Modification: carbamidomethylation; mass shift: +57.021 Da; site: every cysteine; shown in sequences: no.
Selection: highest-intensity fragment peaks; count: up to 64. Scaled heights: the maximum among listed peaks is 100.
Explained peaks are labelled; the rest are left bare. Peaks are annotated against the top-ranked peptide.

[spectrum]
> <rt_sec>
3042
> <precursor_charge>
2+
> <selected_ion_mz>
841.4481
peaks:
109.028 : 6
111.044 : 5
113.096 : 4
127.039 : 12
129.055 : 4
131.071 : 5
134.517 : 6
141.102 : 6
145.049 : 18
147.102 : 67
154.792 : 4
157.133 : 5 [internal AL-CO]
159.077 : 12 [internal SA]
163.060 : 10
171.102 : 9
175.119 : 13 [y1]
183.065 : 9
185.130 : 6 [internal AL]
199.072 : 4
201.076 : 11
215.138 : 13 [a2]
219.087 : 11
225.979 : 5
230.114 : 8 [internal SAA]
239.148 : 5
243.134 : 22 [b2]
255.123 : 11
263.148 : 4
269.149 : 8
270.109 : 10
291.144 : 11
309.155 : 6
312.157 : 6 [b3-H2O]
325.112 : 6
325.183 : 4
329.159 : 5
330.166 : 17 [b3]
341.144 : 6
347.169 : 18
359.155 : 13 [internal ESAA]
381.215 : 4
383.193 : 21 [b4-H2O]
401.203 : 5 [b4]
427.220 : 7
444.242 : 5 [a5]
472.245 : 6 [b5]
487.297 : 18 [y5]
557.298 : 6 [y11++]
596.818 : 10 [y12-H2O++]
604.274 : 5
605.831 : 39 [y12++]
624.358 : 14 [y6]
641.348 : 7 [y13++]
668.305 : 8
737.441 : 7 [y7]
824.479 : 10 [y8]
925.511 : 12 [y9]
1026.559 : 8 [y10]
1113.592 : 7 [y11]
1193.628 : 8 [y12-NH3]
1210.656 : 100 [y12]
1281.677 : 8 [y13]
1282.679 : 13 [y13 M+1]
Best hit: LESAAPSTTSLHGAALR
Probability correct: 99%
Modifications: none | Formula: C71H120N22O25 | Calculated monoisotopic mass: 1680.8795 Da | Mass error: +1.3 ppm | Intensity explained: 57% | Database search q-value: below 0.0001 | Protein match: Uncharacterized protein (CHLRE_04g215250v5, A0A2K3DTS5) | Species: Chlamydomonas reinhardtii | Observed mass: 1680.882 Da | Residues the ladder does not order: L1-E2, G13-L16

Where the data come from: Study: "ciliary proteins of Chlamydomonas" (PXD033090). Source species: Chlamydomonas reinhardtii. Cilia isolated by pH shock deciliation and sucrose gradient; RIPA lysis, acetone precipitation, reduction/alkylation, trypsin digestion in SDC; nano-LC C18 (EASY-nLC1200) on Q Exactive HF-X, DDA top 20 HCD; label-free quantification. Sample details: strain: 21gr (CC-1690, mt+); genotype: wild type; material: cilia. The proteins were cleaved with trypsin. Spectra were acquired by HCD fragmentation.